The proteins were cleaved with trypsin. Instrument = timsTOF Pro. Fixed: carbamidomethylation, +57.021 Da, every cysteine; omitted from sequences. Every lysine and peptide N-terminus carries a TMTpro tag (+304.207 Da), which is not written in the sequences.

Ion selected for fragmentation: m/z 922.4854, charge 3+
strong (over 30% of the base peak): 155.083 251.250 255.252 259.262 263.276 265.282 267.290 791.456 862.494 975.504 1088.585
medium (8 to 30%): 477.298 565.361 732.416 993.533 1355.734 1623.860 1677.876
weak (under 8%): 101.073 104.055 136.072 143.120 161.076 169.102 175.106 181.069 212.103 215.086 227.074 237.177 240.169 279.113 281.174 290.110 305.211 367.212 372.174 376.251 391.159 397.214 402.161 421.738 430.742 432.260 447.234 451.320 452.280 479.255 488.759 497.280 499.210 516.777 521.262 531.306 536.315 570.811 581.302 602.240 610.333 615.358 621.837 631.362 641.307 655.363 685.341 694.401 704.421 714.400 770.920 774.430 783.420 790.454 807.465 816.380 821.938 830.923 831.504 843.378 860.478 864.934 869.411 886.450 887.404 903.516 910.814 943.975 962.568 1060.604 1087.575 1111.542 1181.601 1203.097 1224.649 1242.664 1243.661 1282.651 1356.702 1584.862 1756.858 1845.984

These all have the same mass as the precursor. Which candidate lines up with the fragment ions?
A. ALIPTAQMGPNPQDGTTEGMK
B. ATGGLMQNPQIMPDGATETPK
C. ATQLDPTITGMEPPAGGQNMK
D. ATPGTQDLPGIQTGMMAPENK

D
Matching the b and y ions to the spectrum gives 3 for A, 5 for B, 3 for C and 20 for D.

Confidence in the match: 99%
Explained peaks:
104.055 Imm-M
155.083 internal-PG
305.211 tag ion
376.251 b1
402.161 internal-GTQD
451.320 y1
477.298 b2
488.759 y6-NH3²⁺
497.280 y6²⁺
499.210 internal-PGTQD
565.361 y2
631.362 b4
694.401 y3
704.421 a5
714.400 b5-H2O
732.416 b5
774.430 y4-NH3
791.456 y4
830.923 y13-NH3²⁺
860.478 b6
862.494 y5
975.504 b7
993.533 y6
1088.585 b8
1181.601 y8
1224.649 b10-H2O
1242.664 b10
1282.651 y9
1355.734 b11
1584.862 b13
1623.860 b14-H2O
1677.876 y13